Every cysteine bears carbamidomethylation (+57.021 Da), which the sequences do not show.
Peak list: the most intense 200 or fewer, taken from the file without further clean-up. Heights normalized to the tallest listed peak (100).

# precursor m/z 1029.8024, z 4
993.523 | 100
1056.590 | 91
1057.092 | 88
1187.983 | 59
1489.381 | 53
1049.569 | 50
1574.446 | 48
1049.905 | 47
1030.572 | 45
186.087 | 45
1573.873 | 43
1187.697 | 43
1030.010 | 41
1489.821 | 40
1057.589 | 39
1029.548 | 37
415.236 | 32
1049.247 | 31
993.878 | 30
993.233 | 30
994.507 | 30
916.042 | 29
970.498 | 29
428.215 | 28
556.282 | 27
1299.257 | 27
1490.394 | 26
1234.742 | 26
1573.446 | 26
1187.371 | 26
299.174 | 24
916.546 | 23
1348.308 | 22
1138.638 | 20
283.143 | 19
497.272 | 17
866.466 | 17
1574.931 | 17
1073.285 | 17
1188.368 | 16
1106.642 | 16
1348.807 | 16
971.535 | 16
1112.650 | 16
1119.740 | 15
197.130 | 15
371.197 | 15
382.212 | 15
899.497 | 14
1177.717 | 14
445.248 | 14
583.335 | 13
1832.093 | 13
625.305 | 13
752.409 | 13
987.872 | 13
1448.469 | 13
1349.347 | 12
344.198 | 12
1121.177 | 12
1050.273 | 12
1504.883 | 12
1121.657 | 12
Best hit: GQLEQPVFAPAPGQ(deam)VQDIQPALPTKGEVLLPVEHQQQK
Certainty: 0.15
Alternative assignments: GQLEQPVFAPAPGQVQ(deam)DIQPALPTKGEVLLPVEHQQQK, 0.15; GQLEQPVFAPAPGQVQDIQ(deam)PALPTKGEVLLPVEHQQQK, 0.15; GQLEQPVFAPAPGQVQDIQPALPTKGEVLLPVEHQQQK as its M+1 isotope, 0.10
Neutral mass: 4115.180 Da
Interpreted peaks for the leading candidate:
ion	m/z
b2	186.087
b3	299.174
int. PVF	344.198
int. QLE	371.197
int. PVFA	415.236
b4	428.215
y8(2+)	497.272
b5	556.282
b7	752.409
b9	970.498
y8	993.523
y19(2+)	1056.590
y19(2+)+i	1057.092
y19(2+)+2i	1057.589
y27(2+)	1489.821
y29(2+)	1573.873

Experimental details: The sample was obtained from Homo sapiens. The proteins had been digested by trypsin. Fragmentation = HCD.